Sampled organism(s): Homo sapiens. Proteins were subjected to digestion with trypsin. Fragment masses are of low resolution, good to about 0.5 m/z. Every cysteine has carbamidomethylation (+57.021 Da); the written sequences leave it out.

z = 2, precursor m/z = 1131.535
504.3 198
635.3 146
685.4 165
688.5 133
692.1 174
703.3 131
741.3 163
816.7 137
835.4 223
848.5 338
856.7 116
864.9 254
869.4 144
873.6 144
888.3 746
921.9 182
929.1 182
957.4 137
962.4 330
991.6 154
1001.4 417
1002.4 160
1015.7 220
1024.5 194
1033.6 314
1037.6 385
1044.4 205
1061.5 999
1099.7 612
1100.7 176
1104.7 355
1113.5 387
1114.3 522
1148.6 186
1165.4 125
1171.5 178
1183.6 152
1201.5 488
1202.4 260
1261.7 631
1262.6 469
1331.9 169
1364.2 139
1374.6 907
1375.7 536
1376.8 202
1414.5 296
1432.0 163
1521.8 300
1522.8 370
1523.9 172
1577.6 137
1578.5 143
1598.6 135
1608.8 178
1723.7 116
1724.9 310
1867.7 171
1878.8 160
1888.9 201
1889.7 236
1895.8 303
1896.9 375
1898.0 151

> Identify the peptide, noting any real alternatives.
* STGKPTLYNVSLIM[Oxidation]SDTASTC | firm

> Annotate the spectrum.
- 685.4: b7
- 741.3: y7
- 848.5: b8
- 888.3: y8
- 962.4: b9
- 1001.4: y9
- 1002.4: y9 M+1
- 1037.6: y19²⁺
- 1061.5: b10
- 1114.3: y10
- 1148.6: b11
- 1201.5: y11
- 1202.4: y11 M+1
- 1261.7: b12
- 1262.6: b12 M+1
- 1374.6: b13
- 1375.7: b13 M+1
- 1414.5: y13
- 1521.8: b14
- 1577.6: y14
- 1578.5: y14 M+1
- 1608.8: b15
- 1723.7: b16
- 1878.8: b18-NH3
- 1888.9: y17
- 1895.8: b18
- 1896.9: b18 M+1

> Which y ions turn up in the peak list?
y7, y8, y9, y10, y11, y13, y14, y17 and y19.